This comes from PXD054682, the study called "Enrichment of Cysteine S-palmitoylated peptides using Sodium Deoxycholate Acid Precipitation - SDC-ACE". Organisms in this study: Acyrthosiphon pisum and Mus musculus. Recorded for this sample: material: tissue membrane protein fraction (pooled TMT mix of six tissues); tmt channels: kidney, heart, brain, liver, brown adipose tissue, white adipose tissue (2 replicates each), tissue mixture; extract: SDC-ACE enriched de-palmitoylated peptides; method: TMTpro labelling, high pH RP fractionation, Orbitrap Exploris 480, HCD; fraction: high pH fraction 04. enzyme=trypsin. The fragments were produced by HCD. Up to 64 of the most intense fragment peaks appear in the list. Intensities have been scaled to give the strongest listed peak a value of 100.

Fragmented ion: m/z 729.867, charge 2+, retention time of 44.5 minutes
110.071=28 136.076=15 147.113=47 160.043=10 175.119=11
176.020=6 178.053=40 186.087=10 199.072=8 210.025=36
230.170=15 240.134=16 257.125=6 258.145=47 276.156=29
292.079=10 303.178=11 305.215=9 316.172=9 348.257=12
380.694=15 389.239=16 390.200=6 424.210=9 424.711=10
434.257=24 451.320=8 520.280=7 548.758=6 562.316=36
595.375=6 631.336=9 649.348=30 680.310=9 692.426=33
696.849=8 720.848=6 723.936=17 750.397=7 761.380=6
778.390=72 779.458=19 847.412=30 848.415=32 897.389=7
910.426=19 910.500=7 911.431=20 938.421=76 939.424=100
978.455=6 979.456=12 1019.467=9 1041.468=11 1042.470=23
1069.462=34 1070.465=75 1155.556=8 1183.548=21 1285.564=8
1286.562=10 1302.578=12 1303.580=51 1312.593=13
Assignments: imm. Y 136.076 | b2 186.087 | b3 257.125 | cleaved tag 305.215 | y1 451.320 | y3 595.375 | y4 692.426 | y5 779.458 | y6 910.500
Possible sequences: {"ANAEYMSPSGK[+304.2071]": "90%"}
Modified residues: a TMTpro tag on K11
Chemical formula: C56[13C]7H100N14[15N]2O21S
Calculated monoisotopic mass: 1457.7145 Da
Cleavages seen: 7 of 10
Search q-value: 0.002
Residues whose order the peaks leave open: A1-N2, E4-Y5, S9-G10